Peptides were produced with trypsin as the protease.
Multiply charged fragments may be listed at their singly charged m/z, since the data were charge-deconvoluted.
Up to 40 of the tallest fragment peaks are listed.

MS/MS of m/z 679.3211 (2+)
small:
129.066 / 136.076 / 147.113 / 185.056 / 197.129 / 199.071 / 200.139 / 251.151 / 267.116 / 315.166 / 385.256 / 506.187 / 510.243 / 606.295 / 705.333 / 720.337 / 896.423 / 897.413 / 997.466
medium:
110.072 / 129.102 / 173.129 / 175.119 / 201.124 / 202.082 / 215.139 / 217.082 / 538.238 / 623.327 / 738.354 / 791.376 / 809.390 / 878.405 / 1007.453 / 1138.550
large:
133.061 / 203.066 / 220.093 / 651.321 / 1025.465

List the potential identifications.
GAGNTHISASELSN (confidence 0.99)

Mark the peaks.
y1: 133.061
y2: 220.093
y2-NH3: 203.066
b11: 1025.465
b7: 651.321
b11-H2O: 1007.453
b10-H2O: 878.405
b6: 538.238
internal IS: 201.124
a7: 623.327
b9: 809.390
imm. H: 110.072
b8: 738.354
y2-H2O: 202.082
internal SE: 217.082
internal IS-CO: 173.129
b9-H2O: 791.376
b12: 1138.550
b10: 896.423
a6: 510.243
b2: 129.066
y3-H2O: 315.166
internal HI: 251.151
b8-H2O: 720.337
internal SE-H2O: 199.071
a11: 997.466

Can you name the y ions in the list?
y1 and y2.